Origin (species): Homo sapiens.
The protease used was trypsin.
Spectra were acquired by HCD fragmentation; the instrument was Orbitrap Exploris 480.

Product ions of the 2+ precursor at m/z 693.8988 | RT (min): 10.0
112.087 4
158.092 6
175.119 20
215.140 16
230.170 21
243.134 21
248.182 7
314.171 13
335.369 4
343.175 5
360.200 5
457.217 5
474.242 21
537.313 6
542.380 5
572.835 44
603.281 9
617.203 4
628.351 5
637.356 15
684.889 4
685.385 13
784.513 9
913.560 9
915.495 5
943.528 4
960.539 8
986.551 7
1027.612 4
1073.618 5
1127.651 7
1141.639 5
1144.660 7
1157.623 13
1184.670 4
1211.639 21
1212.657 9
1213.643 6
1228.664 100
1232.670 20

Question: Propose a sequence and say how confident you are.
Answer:
* LEALK[+229.1629]ENGGAR, probability 0.99

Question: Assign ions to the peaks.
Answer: immonium R-NH3 (112.087), y(1)-NH3 (158.092), y(1) (175.119), a(2) (215.140), intact tag (230.170), b(2) (243.134), b(3) (314.171), y(4)-NH3 (343.175), y(4) (360.200), y(5)-NH3 (457.217), y(5) (474.242), y(8)++ (537.313), y(9)++ (572.835), y(6) (603.281), y(10)-H2O++ (628.351), y(10)++ (637.356), precursor-H2O++ (684.889), precursor-NH3++ (685.385), b(5) (784.513), b(6) (913.560), y(7) (960.539), y(8) (1073.618), b(9) (1141.639), y(9) (1144.660)

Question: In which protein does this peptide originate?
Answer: Apolipoprotein A-I (APOA1, P02647), residues 202 to 212.

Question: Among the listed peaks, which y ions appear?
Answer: y1, y4, y5, y6, y7, y8, y9 and y10.